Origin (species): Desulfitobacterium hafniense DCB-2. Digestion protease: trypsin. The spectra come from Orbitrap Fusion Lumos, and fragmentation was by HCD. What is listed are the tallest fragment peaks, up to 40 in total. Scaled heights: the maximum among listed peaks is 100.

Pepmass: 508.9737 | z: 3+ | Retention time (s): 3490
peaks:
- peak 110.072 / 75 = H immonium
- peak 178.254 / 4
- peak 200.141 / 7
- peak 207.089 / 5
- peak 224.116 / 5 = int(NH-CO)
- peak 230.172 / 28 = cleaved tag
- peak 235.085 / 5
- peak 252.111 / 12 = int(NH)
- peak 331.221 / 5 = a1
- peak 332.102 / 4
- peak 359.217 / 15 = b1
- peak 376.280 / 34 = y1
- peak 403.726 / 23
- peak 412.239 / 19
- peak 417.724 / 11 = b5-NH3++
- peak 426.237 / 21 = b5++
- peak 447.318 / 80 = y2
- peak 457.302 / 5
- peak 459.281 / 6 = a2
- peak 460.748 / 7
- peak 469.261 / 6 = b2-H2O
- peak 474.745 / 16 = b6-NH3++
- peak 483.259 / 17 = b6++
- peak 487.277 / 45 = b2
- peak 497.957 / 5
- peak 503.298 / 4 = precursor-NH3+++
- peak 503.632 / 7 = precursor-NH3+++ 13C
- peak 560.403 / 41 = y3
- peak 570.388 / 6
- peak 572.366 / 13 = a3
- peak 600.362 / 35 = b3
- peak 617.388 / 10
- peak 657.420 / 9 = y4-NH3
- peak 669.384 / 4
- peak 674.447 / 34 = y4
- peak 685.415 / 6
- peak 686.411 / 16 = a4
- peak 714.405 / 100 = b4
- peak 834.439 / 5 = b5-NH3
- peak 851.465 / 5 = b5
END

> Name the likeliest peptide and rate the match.
[TMT6plex]-EQLNHNIAK[TMT6plex], 99%